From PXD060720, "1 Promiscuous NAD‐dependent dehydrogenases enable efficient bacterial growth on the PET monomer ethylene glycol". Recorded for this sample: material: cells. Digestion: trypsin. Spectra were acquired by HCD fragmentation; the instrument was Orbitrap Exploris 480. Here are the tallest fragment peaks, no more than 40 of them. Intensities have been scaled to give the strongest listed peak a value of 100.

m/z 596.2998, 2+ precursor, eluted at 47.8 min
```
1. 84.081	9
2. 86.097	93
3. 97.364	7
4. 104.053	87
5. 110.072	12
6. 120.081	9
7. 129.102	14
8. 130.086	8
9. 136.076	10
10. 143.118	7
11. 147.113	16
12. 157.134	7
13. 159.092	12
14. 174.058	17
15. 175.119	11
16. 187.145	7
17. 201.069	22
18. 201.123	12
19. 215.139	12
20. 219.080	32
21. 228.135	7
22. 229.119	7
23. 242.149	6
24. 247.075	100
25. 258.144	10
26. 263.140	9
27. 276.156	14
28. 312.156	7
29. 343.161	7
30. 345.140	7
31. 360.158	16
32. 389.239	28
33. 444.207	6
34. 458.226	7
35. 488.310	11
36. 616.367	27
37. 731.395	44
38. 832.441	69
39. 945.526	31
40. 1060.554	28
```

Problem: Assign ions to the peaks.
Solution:
ion	m/z
immonium K-NH3	84.081
immonium L/I	86.097
immonium M	104.053
y1-H2O	129.102
y1-NH3	130.086
y1	147.113
internal-LT-CO	187.145
internal-DL-CO	201.123
internal-LT	215.139
a2	219.080
internal-GAV	228.135
internal-DL	229.119
b2	247.075
y2-H2O	258.144
y2	276.156
internal-DGAV	343.161
internal-TDGA	345.140
b3	360.158
y3	389.239
y4	488.310
y6	616.367
y7	731.395
y8	832.441
y9	945.526
y10	1060.554

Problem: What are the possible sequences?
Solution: MDLTDGAVLEK, probability 99%

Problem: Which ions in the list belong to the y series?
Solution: y1, y2, y3, y4, y6, y7, y8, y9 and y10.

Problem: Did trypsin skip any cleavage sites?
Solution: The peptide contains none.